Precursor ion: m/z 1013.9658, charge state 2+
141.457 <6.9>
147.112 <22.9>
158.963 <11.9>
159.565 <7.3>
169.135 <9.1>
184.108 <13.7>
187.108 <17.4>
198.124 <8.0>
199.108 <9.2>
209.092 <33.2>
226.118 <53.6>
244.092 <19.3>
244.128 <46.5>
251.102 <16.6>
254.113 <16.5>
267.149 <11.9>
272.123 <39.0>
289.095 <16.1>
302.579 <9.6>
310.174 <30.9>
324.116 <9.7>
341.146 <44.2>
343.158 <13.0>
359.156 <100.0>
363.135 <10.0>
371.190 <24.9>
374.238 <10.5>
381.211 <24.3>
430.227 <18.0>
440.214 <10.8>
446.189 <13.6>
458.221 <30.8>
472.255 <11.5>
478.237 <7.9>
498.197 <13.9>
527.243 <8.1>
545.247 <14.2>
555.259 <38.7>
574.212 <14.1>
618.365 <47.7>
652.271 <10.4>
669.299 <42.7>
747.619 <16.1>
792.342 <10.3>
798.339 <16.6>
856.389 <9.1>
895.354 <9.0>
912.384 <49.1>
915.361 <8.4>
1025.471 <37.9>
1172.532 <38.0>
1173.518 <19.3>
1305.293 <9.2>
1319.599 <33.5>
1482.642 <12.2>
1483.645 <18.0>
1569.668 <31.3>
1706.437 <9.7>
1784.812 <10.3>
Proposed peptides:
1) DKDVSYFFLNENC[Propionamide]AYK (fairly high)
Mods: propionamide on C13 | Source protein: Serine/threonine protein kinase VPS15, putative (PF3D7_0823000, Q8IB64) | Species: Plasmodium falciparum | Order not fixed by the main ion series: D1-K2
Labelled peaks:
141.457 <6.9> ?
147.112 <22.9> y1
158.963 <11.9> ?
159.565 <7.3> ?
169.135 <9.1> ?
184.108 <13.7> ?
187.108 <17.4> int VS
198.124 <8.0> ?
199.108 <9.2> ?
209.092 <33.2> ?
226.118 <53.6> b2-H2O
244.092 <19.3> int NE
244.128 <46.5> b2
251.102 <16.6> int SY
254.113 <16.5> ?
267.149 <11.9> ?
272.123 <39.0> ?
289.095 <16.1> int NC[Propionamide]
302.579 <9.6> ?
310.174 <30.9> y2
324.116 <9.7> ?
341.146 <44.2> b3-H2O
343.158 <13.0> ?
359.156 <100.0> b3
363.135 <10.0> ?
371.190 <24.9> ?
374.238 <10.5> ?
381.211 <24.3> y3
430.227 <18.0> a4
440.214 <10.8> b4-H2O
446.189 <13.6> ?
458.221 <30.8> b4
472.255 <11.5> ?
478.237 <7.9> ?
498.197 <13.9> ?
527.243 <8.1> b5-H2O
545.247 <14.2> b5
555.259 <38.7> y4
574.212 <14.1> ?
618.365 <47.7> ?
652.271 <10.4> y5-NH3
669.299 <42.7> y5
747.619 <16.1> ?
792.342 <10.3> ?
798.339 <16.6> y6
856.389 <9.1> ?
895.354 <9.0> y7-NH3
912.384 <49.1> y7
915.361 <8.4> ?
1025.471 <37.9> y8
1172.532 <38.0> y9
1173.518 <19.3> ?
1305.293 <9.2> ?
1319.599 <33.5> y10
1482.642 <12.2> ?
1483.645 <18.0> ?
1569.668 <31.3> ?
1706.437 <9.7> ?
1784.812 <10.3> ?

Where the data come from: The sample was obtained from Plasmodium falciparum 3D7. Interaction partners of the Plasmodium falciparum RING-box protein Rbx1 were identified by Myc-Trap immunoprecipitation from parasites episomally expressing myc-tagged PfRbx1. Wild type D10 parasites processed the same way served as the control, with three experiments each. Sample conditions: treatment: Myc-Trap immunoprecipitation; extract: anti-Myc immunoprecipitate eluate. Peptides were produced with trypsin as the protease. Fragment spectra were generated by HCD and measured on Q Exactive HF.